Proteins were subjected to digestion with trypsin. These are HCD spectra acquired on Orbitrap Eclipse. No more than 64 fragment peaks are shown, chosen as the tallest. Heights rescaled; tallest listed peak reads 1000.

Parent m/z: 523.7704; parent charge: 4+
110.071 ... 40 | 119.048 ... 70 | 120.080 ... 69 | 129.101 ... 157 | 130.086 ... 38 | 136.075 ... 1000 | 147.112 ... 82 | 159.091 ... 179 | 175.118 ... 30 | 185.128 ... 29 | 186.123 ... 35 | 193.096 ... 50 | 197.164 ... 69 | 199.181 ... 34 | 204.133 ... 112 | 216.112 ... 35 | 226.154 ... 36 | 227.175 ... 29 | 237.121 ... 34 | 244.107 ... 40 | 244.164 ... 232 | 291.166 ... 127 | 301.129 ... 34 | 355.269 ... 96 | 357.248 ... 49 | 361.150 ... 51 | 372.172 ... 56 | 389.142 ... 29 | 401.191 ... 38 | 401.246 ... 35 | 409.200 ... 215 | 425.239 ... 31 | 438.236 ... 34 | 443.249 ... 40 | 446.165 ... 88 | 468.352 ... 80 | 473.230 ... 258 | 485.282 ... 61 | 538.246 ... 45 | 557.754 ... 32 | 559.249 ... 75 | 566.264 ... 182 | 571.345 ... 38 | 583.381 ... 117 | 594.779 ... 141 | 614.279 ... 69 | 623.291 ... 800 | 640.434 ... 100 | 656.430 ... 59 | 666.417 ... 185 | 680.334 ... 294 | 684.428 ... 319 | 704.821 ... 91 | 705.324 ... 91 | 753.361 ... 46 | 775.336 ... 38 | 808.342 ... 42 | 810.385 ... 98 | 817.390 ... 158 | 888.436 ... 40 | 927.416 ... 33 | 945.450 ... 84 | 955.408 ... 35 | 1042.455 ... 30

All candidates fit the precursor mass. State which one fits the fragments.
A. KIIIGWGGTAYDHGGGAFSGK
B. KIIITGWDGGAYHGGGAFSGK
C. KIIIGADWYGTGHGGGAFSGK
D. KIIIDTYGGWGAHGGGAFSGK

Option D.

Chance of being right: 99%
Fragment matches:
147.112 → y1+
204.133 → y2+
291.166 → y3+
438.236 → y4+
680.334 → y8+
817.390 → y9+
409.200 → y9++
888.436 → y10+
945.450 → y11+
473.230 → y11++
566.264 → y12++
594.779 → y13++
623.291 → y14++
704.821 → y15++
355.269 → b3+
468.352 → b4+
583.381 → b5+
684.428 → b6+
129.101 → y1-H2O+
130.086 → y1-NH3+
186.123 → y2-H2O+
557.754 → y12-NH3++
614.279 → y14-H2O++
666.417 → b6-H2O+
656.430 → a6+
199.181 → II-CO internal
216.112 → GW-CO internal
227.175 → II internal
244.107 → GW internal
301.129 → GGW internal
443.249 → IIDT internal
110.071 → immonium H
120.080 → immonium F
136.075 → immonium Y
159.091 → immonium W
705.324 → y15++ M+1